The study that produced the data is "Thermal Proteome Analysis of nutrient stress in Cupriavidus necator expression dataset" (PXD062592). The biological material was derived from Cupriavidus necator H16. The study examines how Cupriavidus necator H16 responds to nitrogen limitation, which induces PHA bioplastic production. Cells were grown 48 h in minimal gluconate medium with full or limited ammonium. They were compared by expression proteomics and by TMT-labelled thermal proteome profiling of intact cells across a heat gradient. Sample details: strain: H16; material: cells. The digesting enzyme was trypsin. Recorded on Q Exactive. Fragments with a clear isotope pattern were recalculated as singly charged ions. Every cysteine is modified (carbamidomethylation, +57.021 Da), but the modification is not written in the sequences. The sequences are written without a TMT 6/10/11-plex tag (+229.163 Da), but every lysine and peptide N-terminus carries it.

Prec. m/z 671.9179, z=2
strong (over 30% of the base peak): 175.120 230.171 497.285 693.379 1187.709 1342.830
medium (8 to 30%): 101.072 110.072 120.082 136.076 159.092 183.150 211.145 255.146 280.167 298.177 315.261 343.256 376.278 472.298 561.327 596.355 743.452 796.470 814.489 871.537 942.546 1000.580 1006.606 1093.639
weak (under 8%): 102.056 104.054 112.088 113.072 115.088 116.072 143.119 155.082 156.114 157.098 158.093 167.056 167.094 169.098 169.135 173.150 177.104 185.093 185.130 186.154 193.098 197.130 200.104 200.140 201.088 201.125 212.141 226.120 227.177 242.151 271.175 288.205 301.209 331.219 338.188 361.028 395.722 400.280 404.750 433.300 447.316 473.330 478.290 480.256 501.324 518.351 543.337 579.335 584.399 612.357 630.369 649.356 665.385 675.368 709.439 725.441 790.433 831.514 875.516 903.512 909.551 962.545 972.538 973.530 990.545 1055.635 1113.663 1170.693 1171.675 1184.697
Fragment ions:
101.072 immonium Q
102.056 immonium E
112.088 immonium R-NH3
158.093 y1-NH3+
175.120 y1+
230.171 whole tag
271.175 y2-NH3+
288.205 y2+
315.261 a1+
343.256 b1+
472.298 b2+
543.337 b3+
612.357 b4-H2O+
630.369 b4+
725.441 b5-H2O+
743.452 b5+
796.470 b6-H2O+
814.489 b6+
871.537 y8+
942.546 b7+
1000.580 y9+
1055.635 b8+
1342.830 p+
First choice: IEASLAQLLR 0.99
Modified residues: only the fixed ones
Chemical formula: C57[13C]4H108N15[15N]O17
Monoisotopic mass: 1341.8183 Da
Stretches of unproven order: none